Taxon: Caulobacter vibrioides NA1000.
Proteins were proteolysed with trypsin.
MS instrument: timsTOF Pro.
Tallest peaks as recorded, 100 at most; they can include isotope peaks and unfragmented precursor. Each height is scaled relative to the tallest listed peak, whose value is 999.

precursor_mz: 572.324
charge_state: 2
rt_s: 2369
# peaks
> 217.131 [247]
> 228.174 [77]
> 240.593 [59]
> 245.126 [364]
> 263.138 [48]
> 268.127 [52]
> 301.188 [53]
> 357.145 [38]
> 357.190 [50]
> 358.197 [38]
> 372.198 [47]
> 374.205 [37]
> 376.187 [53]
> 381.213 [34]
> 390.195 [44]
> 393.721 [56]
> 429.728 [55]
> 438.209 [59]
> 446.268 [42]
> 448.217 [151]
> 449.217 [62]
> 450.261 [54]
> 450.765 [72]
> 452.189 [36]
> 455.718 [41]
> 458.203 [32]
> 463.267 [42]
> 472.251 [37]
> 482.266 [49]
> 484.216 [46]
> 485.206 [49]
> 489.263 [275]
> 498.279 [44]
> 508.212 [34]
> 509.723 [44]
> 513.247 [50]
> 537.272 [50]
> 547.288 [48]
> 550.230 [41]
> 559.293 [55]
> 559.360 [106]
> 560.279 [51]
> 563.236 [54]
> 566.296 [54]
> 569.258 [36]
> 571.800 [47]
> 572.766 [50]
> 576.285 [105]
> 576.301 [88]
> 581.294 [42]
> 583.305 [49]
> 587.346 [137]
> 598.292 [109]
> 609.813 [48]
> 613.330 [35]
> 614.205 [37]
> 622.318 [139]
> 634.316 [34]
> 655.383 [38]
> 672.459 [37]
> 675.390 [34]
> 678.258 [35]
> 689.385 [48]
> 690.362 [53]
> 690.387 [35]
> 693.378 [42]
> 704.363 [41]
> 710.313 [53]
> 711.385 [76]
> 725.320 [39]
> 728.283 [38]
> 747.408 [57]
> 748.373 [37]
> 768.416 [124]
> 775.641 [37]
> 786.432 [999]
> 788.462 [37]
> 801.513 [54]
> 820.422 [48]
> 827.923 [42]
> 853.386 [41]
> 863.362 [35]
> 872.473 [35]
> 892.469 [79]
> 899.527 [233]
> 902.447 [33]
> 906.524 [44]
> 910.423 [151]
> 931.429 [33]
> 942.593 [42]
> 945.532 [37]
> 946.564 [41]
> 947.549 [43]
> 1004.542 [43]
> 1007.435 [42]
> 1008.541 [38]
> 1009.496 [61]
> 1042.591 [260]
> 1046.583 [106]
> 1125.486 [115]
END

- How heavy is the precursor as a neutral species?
  Neutral mass: 1142.633 Da; formula: (m/z − 1.00728) × 2.

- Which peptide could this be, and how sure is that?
  PFLPISPSTGK [almost certain]

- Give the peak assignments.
  489.263 y5 | 576.301 y6 | 689.385 y7 | 786.432 y8 | 393.721 y8^2 | 899.527 y9 | 450.261 y9^2 | 1046.583 y10 | 245.126 b2 | 655.383 b6 | 374.205 y4-18 | 768.416 y8-18 | 217.131 a2 | 583.305 internal PISPST | 690.387 y7+i

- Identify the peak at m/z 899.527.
  The m/z 899.527 peak is y9, meaning the last 9 residues (LPISPSTGK), charge 1+.

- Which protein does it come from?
  Lysine--tRNA ligase (lysS, B8GXH3), residues 215 to 225.

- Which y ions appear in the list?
  y5, y6, y7, y8, y9 and y10.